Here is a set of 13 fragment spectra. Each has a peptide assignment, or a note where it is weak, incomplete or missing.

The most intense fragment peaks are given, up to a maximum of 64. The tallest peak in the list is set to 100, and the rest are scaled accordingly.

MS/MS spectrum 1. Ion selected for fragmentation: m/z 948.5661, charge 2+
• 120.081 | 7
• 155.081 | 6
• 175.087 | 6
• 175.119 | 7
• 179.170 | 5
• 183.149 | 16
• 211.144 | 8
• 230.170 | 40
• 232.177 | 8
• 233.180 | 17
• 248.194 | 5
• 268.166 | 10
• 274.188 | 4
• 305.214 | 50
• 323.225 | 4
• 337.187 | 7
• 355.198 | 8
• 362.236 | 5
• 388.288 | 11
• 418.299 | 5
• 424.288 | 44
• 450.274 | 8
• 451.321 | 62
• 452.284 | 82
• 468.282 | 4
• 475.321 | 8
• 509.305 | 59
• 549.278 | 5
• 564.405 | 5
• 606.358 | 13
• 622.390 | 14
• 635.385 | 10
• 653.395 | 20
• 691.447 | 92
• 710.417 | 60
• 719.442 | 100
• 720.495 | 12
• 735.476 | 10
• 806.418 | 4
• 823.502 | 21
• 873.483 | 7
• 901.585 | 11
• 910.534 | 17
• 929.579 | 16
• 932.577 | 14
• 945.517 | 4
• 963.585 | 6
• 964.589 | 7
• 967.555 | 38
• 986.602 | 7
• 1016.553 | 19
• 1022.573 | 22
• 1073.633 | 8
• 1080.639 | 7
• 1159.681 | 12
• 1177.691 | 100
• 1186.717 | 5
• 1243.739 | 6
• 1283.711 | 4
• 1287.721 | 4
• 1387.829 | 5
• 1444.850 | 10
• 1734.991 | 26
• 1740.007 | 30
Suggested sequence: [TMTpro]-FGPIPLGSLGW[Oxidation]K[TMTpro] [90%]
Fragment matches:
ion	m/z
b(4)	719.44
y(8)	1177.69
a(4)	691.45
b(1)	452.28
y(1)	451.32
y(3)	710.42
b(2)	509.31
cleaved tag	305.21
a(1)	424.29
y(6)	967.56
y(4)	823.50
y(2)	653.40
y(5)	910.53
b(6)	929.58
internal-PI-CO	183.15
b(3)	606.36
y(8)-H2O	1159.68
a(6)	901.59
y(11)	1444.85
internal-GPI	268.17
y(2)-H2O	635.39
internal-PI	211.14
b(8)	1073.63
internal-PLGS	355.20
Imm-F	120.08
b(7)	986.60
y(7)	1080.64
internal-GP	155.08
b(10)	1243.74
b(9)	1186.72
y(10)	1387.83
internal-PLGSL	468.28

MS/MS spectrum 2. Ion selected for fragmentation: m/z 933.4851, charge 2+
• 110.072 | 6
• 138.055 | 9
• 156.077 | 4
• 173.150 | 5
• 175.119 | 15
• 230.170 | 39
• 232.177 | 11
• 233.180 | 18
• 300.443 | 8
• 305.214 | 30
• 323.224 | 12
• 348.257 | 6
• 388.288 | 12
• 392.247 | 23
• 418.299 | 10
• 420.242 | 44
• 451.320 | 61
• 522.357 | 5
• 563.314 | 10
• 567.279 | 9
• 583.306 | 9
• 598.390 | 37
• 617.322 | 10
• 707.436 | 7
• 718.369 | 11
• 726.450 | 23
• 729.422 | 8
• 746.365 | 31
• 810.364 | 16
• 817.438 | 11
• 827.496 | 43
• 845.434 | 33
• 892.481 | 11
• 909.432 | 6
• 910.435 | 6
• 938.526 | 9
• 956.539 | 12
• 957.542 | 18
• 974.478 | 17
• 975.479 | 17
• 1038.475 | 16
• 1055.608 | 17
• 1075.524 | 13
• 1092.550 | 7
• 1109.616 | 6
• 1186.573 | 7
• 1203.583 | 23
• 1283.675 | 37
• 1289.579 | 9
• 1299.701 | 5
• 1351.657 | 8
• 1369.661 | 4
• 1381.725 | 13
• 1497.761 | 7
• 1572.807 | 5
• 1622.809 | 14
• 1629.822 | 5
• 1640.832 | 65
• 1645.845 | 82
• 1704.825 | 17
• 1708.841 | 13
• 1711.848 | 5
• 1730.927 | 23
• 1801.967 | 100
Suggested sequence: [TMTpro]-DM[Oxidation]NEVETQFK[TMTpro] picked at isotope +1 [99%]
Fragment matches:
ion	m/z
y(1)	451.32
b(1)	420.24
y(4)	827.50
y(2)	598.39
b(5)-CH4SO	845.43
b(4)-CH4SO	746.37
cleaved tag	305.21
y(3)	726.45
b(8)-CH4SO	1203.58
a(1)	392.25
y(5) isotope	957.54
b(6)-CH4SO isotope	975.48
b(6)-CH4SO	974.48
y(6)	1055.61
b(6)	1038.48
b(4)	810.36
b(7)-CH4SO	1075.52
y(9)-CH4SO	1381.73
y(5)	956.54
b(3)-CH4SO	617.32
b(2)	567.28
y(5)-H2O	938.53
b(5) isotope	910.44
b(5)	909.43

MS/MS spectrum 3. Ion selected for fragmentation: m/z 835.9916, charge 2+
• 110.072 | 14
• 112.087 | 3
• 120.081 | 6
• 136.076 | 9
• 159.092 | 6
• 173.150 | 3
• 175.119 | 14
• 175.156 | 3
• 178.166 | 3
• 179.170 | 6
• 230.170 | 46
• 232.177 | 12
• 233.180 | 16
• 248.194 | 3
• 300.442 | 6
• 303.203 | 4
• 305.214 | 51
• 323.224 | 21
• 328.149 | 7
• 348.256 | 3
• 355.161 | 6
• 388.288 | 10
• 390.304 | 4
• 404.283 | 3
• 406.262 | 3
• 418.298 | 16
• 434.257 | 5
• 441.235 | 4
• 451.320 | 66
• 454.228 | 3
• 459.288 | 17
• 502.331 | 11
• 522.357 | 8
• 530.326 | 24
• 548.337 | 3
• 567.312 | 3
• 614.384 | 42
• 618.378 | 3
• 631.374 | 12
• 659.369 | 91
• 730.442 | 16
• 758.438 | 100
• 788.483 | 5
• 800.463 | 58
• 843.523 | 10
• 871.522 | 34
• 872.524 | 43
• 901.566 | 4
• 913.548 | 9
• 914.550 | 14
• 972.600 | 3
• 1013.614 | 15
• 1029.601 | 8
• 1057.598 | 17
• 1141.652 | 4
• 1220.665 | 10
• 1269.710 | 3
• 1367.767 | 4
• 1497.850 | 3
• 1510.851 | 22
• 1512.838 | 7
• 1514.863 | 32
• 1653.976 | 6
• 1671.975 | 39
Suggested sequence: [TMTpro]-PGAEVIWYK[TMTpro] [99%]
Fragment matches:
ion	m/z
b(5)	758.44
b(4)	659.37
y(1)	451.32
y(3)	800.46
cleaved tag	305.21
y(2)	614.38
b(6)	871.52
b(3)	530.33
b(7)	1057.60
b(2)	459.29
a(5)	730.44
a(4)	631.37
a(3)	502.33
a(6)	843.52
b(8)	1220.67
y(4)	913.55
Imm-Y	136.08
a(7)	1029.60
Imm-W	159.09
y(6)	1141.65
y(8)	1269.71

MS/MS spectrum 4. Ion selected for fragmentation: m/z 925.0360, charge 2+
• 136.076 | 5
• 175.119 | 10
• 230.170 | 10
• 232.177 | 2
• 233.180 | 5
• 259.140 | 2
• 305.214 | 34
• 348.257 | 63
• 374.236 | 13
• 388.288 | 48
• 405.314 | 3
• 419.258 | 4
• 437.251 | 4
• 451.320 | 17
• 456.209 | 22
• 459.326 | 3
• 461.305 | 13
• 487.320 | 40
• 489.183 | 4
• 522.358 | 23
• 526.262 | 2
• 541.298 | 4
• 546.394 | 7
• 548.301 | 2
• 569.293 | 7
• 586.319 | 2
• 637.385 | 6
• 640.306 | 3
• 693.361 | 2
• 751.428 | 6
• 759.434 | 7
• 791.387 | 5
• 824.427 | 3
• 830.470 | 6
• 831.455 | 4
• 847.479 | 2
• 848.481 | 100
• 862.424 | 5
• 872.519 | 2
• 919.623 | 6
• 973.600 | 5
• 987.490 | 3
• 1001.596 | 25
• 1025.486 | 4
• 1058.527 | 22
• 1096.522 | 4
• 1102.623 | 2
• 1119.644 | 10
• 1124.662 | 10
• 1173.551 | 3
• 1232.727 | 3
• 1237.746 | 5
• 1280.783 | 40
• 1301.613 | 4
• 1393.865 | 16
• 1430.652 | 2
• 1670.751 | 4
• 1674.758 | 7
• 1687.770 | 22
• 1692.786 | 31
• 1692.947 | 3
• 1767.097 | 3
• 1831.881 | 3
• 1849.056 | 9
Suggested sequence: [TMTpro]-C[Trioxidation]IK[TMTpro]PNDAK[TMTpro] [90%]
Fragment matches:
ion	m/z
y(5)	848.48
y(6)	1280.78
cleaved tag	305.21
b(3)	1001.60
y(2)	522.36
b(1)	456.21
y(1)	451.32
y(7)	1393.87
b(2)	569.29
internal-K[TMTpro]PND	759.43
y(4)	751.43
y(5)-H2O	830.47
y(3)	637.39
a(3)	973.60
y(5)-NH3	831.46
a(2)	541.30

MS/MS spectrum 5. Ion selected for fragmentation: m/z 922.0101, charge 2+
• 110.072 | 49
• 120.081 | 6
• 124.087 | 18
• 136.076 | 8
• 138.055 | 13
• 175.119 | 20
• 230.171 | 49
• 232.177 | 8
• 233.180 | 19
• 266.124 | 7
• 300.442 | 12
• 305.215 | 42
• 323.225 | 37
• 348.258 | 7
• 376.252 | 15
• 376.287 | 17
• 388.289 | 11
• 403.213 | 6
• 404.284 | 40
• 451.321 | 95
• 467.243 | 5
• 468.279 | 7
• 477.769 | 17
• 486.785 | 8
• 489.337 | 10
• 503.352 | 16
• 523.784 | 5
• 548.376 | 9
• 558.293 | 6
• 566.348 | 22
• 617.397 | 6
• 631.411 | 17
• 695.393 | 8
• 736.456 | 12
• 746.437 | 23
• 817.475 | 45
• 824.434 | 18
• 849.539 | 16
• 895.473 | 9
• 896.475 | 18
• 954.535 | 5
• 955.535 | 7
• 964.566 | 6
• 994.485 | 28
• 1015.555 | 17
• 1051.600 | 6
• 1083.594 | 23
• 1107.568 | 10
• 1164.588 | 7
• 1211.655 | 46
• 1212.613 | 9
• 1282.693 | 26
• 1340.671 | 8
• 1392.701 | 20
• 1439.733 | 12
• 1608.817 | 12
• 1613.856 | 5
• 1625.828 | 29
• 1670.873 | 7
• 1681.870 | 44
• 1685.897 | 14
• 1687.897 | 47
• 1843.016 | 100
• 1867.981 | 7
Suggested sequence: no reliable match

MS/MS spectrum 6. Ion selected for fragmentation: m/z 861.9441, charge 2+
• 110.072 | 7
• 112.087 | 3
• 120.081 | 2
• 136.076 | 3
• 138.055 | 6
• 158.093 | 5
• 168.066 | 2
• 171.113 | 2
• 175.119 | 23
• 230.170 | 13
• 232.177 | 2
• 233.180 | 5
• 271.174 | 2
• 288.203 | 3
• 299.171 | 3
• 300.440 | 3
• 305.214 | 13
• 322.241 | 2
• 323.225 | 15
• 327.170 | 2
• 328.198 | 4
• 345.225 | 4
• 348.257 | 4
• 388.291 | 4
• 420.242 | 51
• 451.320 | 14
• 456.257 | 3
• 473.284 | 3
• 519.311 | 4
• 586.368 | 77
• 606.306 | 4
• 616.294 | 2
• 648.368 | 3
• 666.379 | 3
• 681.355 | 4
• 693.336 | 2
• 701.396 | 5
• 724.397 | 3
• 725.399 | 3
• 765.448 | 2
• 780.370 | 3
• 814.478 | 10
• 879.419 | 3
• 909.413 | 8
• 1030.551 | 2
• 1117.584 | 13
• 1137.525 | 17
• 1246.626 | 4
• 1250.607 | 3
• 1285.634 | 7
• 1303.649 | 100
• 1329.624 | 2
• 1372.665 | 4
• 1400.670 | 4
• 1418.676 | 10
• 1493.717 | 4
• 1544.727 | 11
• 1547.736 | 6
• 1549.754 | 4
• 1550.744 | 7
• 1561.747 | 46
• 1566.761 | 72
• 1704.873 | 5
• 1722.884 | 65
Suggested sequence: [TMTpro]-N[Deamidated]GESSELDLQGIR [99%]
Fragment matches:
ion	m/z
y(12)	1303.65
y(5)	586.37
prec	1722.88
b(1)	420.24
y(1)	175.12
b(8)	1137.53
y(10)	1117.58
cleaved tag	305.21
y(7)	814.48
b(6)	909.41
y(12)-H2O	1285.63
y(1)-NH3	158.09
y(6)	701.40
b(3)	606.31
y(3)	345.23
y(3)-NH3	328.20
y(11)	1246.63
y(4)	473.28
b(9)	1250.61
b(5)	780.37
internal-LQG	299.17
Imm-R-NH3	112.09
y(2)	288.20
y(4)-NH3	456.26
y(2)-NH3	271.17
y(9)	1030.55
b(4)	693.34
internal-GI	171.11

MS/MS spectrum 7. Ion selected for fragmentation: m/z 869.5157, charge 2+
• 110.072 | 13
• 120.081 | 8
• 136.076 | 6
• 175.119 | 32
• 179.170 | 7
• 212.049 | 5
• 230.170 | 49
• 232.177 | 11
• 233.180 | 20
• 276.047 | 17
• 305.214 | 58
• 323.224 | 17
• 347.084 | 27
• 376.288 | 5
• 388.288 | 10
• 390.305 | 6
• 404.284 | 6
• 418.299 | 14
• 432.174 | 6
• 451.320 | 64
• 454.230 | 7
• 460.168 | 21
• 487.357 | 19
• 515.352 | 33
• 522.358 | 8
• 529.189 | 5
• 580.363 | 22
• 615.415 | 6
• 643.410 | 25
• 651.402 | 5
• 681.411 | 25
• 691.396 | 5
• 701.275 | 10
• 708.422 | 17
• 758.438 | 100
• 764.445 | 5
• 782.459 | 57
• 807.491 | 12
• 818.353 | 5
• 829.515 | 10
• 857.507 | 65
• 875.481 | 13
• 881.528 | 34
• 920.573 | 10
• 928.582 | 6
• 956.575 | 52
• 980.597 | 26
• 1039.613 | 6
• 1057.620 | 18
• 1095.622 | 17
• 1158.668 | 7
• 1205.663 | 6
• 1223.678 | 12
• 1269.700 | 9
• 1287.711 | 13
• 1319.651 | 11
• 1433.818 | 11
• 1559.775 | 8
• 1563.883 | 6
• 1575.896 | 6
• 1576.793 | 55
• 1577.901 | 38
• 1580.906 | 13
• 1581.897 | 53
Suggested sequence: [TMTpro]-PLQDVVTTEK[TMTpro] [99%]
Fragment matches:
ion	m/z
b(4)	758.44
b(5)	857.51
y(1)	451.32
cleaved tag	305.21
y(4)	782.46
b(6)	956.58
y(5)	881.53
b(2)	515.35
y(6)	980.60
b(3)	643.41
y(3)	681.41
y(2)	580.36
a(2)	487.36
b(7)	1057.62
y(7)	1095.62
b(9)	1287.71
y(8)	1223.68
a(5)	829.52
b(9)-H2O	1269.70
b(8)	1158.67
a(3)	615.42
y(8)-H2O	1205.66
b(7)-H2O	1039.61
a(6)	928.58
y(4)-H2O	764.45

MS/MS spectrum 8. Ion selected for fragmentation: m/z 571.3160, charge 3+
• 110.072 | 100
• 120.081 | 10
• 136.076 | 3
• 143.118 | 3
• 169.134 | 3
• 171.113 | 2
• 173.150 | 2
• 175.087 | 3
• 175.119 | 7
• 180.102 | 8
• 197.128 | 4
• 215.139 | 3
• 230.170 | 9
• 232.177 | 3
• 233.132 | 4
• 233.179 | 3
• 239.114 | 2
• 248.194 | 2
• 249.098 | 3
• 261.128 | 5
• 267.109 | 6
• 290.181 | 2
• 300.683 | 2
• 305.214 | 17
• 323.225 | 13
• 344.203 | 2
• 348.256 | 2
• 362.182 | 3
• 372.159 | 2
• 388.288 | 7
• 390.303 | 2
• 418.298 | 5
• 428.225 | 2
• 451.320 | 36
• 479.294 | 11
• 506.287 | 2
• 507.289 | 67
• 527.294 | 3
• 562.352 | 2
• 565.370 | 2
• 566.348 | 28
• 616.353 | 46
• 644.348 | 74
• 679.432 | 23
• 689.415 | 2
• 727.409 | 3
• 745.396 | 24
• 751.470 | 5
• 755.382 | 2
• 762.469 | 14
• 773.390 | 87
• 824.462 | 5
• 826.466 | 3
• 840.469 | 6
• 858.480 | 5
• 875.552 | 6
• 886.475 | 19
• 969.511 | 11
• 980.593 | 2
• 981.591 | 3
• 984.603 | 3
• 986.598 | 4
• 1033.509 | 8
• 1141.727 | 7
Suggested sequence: [TMTpro]-W[Oxidation]HELM[Oxidation]LDK[TMTpro] [75%]
Fragment matches:
ion	m/z
Imm-H	110.07
b(3)	773.39
b(2)	644.35
b(1)	507.29
a(2)	616.35
y(1)	451.32
y(2)	566.35
a(3)	745.40
y(3)	679.43
b(4)	886.48
cleaved tag	305.21
y(4)-CH4SO	762.47
b(5)-CH4SO	969.51
a(1)	479.29
b(5)	1033.51
y(5)-CH4SO	875.55
internal-HE	267.11
internal-LM[Oxidation]	261.13
a(4)	858.48
internal-LM[Oxidation]-CO	233.13
y(4)	826.47
internal-HE-H2O	249.10
internal-HE-CO	239.11
b(3)-H2O	755.38

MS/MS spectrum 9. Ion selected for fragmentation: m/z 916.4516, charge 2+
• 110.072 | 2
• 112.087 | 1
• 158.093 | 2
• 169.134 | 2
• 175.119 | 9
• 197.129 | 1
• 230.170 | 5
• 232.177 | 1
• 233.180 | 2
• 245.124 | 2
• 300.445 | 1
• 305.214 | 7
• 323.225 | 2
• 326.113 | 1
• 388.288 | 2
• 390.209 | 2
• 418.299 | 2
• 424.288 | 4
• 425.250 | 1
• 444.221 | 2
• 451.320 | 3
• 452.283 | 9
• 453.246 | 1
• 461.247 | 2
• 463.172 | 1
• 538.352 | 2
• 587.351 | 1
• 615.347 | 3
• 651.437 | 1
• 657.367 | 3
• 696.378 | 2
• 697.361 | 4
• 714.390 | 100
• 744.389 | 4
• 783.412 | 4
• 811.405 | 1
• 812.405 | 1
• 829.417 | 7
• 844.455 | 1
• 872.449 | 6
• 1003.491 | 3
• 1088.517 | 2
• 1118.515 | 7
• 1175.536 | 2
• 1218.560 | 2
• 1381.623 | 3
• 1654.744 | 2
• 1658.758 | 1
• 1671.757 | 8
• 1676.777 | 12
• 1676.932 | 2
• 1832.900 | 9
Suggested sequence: [TMTpro]-FYEQMN[Deamidated]GPVAGASR [99%]
Fragment matches:
ion	m/z
y(8)	714.39
y(1)	175.12
b(1)	452.28
b(6)	1118.52
cleaved tag	305.21
y(9)	829.42
b(4)	872.45
y(8)-NH3	697.36
b(3)	744.39
a(1)	424.29
b(2)	615.35
y(7)	657.37
b(5)	1003.49
b(7)	1175.54
y(8)-H2O	696.38
y(1)-NH3	158.09
y(11)	1088.52
y(2)-NH3	245.12
internal-PV-CO	169.13
y(5)-NH3	444.22
y(4)	390.21
y(5)	461.25
Imm-R-NH3	112.09
a(4)	844.46
y(9)-H2O	811.41
internal-PV	197.13
a(2)	587.35

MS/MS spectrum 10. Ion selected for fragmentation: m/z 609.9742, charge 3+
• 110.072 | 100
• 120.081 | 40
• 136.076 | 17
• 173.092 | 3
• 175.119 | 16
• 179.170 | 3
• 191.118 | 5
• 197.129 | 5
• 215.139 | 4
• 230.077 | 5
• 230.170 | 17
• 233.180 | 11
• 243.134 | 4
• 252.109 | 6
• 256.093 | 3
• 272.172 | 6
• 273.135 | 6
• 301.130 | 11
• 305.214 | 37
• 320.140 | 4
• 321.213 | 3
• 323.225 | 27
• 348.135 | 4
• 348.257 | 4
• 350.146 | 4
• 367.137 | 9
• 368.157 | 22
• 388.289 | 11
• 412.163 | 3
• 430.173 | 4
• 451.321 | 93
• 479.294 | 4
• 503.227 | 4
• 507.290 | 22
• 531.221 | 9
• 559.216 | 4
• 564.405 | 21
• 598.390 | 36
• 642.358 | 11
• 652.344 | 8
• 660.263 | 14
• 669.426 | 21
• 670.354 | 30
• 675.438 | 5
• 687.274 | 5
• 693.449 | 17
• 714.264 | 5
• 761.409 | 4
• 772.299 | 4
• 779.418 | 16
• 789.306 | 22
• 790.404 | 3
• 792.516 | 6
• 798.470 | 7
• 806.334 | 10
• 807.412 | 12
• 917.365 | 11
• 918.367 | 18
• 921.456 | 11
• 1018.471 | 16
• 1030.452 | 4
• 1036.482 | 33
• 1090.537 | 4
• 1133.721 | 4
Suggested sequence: TEHYEEQIEAFK[TMTpro] [99%]
Fragment matches:
ion	m/z
Imm-H	110.07
y(1)	451.32
Imm-F	120.08
cleaved tag	305.21
y(2)	598.39
b(3)	368.16
b(6)	789.31
y(3)	669.43
Imm-Y	136.08
b(5)	660.26
b(7)	917.37
internal-HY	301.13
b(4)	531.22
y(4)	798.47
internal-HY-CO	273.14
internal-IE	243.13
a(4)	503.23
internal-EHYE	559.22
b(3)-H2O	350.15
internal-EHY	430.17
b(8)	1030.45
internal-IE-CO	215.14
internal-EHY-H2O	412.16
y(10)-H2O++	790.40

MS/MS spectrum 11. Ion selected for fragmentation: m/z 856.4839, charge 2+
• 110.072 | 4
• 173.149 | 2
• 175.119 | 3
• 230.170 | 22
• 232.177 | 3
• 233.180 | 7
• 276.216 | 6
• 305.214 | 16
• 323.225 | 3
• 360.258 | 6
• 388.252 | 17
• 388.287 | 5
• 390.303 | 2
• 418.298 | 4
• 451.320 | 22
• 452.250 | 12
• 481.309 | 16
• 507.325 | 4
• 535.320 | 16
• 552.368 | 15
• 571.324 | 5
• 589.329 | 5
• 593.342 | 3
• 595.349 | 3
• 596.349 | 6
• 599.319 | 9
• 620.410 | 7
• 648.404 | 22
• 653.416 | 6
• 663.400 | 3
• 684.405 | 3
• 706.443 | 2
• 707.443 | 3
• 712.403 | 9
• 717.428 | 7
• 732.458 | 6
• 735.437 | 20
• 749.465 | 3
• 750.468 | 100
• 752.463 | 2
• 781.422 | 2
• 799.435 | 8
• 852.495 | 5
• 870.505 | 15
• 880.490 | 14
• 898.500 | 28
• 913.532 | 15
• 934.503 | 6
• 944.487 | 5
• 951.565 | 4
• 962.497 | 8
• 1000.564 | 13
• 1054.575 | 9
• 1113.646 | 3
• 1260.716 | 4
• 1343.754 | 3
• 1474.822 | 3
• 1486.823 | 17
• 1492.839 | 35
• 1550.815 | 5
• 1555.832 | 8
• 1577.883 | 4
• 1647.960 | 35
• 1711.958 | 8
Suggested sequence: no peptide assigned

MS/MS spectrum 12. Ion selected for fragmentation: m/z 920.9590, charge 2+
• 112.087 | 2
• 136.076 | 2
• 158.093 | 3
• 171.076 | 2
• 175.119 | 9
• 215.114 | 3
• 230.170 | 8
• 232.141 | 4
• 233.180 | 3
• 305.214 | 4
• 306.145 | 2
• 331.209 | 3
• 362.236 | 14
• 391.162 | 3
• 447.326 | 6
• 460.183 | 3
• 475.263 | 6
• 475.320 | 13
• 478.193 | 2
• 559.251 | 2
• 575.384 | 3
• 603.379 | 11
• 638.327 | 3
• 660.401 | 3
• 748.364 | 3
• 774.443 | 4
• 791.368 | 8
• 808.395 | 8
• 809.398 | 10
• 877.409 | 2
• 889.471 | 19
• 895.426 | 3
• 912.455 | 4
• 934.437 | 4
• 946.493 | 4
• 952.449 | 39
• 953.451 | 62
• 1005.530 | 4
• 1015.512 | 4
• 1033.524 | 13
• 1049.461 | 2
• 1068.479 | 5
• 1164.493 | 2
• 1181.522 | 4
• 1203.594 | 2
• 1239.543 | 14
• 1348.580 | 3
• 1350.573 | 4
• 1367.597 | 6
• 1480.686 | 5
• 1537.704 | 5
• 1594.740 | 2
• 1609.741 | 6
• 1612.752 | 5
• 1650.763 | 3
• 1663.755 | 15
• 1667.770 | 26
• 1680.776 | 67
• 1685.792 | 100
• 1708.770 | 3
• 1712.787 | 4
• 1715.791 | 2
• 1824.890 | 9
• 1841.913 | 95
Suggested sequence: [TMTpro]-GLQGNDGSP[Oxidation]GYGSVGR [75%]
Fragment matches:
ion	m/z
y(10)	952.45
b(6)	889.47
b(1)	362.24
b(8)	1033.52
b(2)	475.32
b(3)	603.38
y(1)	175.12
y(8)	808.40
y(8)-NH3	791.37
a(2)	447.33
y(5)	475.26
cleaved tag	305.21
y(10)-H2O	934.44
prec-NH3++	912.46
a(8)	1005.53
y(12)	1181.52
b(5)	774.44
b(7)	946.49
y(2)	232.14
b(8)-H2O	1015.51
y(9)	895.43
internal-P[Oxidation]GYG	391.16
y(1)-NH3	158.09
a(3)	575.38
y(14)-H2O	1348.58
b(4)	660.40
y(2)-NH3	215.11
y(3)	331.21
y(6)	638.33
Imm-R-NH3	112.09
y(12)-NH3	1164.49
y(9)-H2O	877.41
internal-P[Oxidation]GYGS	478.19
b(10)	1203.59
Imm-Y	136.08
y(11)-H2O	1049.46

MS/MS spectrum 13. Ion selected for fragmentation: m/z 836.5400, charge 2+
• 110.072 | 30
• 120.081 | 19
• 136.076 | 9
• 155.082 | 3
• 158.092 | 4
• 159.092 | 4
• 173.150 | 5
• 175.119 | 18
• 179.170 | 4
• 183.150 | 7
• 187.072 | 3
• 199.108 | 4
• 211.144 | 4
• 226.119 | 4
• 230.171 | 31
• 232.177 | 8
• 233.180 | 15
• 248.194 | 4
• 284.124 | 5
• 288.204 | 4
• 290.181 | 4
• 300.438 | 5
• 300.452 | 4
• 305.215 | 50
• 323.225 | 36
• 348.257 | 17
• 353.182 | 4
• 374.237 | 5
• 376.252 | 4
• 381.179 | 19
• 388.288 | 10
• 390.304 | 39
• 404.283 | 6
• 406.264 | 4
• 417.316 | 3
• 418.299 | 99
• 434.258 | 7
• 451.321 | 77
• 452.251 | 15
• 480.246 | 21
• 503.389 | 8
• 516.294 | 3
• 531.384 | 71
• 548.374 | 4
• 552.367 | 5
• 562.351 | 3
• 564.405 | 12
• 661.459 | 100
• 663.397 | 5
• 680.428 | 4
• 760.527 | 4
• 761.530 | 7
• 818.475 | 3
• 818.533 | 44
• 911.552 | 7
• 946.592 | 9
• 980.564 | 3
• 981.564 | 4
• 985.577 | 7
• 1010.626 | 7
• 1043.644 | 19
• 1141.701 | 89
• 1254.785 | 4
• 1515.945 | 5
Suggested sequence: [TMTpro]-ILPPGEVPLK[TMTpro] picked at isotope +1 [99%]
Fragment matches:
ion	m/z
y(3)	661.46
b(1)	418.30
y(1)	451.32
b(2)	531.38
cleaved tag	305.22
a(1)	390.30
internal-PPGEV	480.25
internal-PPGE	381.18
y(7)	1043.64
y(2)	564.41
y(6)	946.59
a(2)	503.39
b(7)	1010.63
internal-LP-CO	183.15
b(6)	911.55
y(4) isotope	761.53
internal-PGE	284.12
internal-LP	211.14
y(4)	760.53
internal-GE	187.07
internal-PG	155.08

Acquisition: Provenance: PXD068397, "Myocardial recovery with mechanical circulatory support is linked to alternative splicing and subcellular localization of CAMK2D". Taxonomy: Homo sapiens. Digestion enzyme: trypsin. For these measurements the instrument was Q Exactive HF-X. Fragments with a clear isotope pattern were recalculated as singly charged ions.